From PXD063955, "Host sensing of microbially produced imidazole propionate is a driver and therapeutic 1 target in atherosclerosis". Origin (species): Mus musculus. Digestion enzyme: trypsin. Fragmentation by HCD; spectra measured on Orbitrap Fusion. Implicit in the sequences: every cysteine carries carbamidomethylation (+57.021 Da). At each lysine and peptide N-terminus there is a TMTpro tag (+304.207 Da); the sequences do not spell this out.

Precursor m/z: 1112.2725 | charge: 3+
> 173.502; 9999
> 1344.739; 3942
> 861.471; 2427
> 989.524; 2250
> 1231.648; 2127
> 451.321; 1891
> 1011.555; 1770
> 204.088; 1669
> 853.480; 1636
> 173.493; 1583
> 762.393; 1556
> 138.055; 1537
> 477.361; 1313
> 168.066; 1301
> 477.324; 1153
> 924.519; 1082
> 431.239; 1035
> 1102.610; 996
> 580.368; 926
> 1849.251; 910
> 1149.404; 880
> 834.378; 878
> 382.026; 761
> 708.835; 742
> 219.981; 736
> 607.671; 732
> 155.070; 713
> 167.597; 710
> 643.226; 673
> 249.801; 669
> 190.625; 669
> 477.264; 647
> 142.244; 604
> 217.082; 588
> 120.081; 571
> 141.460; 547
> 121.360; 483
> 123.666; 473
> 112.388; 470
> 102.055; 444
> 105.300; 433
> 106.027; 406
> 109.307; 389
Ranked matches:
1) QDDVVQLELPVTEAQQLLSACIEK, fairly high
PTMs: only the fixed ones; Formula: C133[13C]14H246N32[15N]4O48S; Calculated mass: 3333.7987 Da; Matched intensity: 38%; From protein: Dual E2 ubiquitin-conjugating enzyme/E3 ubiquitin-protein ligase BIRC6 (Birc6, O88738); Residues: 160-183; Protein's organism: Mus musculus; Neutral mass: 3333.796 Da; Order not shown by the fragments: Q1-V4, P10-L18, C21-I22
Annotation: 451.321: y1, 580.368: y2, 853.480: y4, 924.519: y5, 1011.555: y6, 762.393: b4, 861.471: b5, 989.524: b6, 1102.610: b7, 1231.648: b8, 1344.739: b9, 102.055: imm. E